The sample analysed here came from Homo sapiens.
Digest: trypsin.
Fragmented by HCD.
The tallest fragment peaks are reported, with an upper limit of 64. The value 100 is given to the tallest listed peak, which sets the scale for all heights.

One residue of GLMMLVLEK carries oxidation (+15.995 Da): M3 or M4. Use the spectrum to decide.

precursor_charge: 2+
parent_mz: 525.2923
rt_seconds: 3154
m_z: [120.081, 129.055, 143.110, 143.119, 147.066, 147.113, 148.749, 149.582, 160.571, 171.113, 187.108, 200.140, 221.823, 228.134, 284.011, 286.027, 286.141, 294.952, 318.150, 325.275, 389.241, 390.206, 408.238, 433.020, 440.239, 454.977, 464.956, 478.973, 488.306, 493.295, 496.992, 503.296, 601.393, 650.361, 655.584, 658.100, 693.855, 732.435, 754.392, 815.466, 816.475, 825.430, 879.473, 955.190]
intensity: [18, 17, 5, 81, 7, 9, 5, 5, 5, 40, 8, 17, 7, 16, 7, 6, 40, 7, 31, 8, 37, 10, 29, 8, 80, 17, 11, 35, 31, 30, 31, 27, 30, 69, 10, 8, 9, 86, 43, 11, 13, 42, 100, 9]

M3 is the site: GLM[Oxidation]MLVLEK. M3 accounts for b3 at 318.150 and y6 at 732.435, which M4 cannot do.

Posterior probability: 99%
Peak annotations:
ion	m/z
a2	143.119
y1	147.113
b2	171.113
b3	318.150
y3	389.241
y7-CH4SO++	408.238
y7++	440.239
y4	488.306
precursor-CH4SO++	493.295
y5	601.393
y6	732.435
y7-CH4SO	815.466
y7	879.473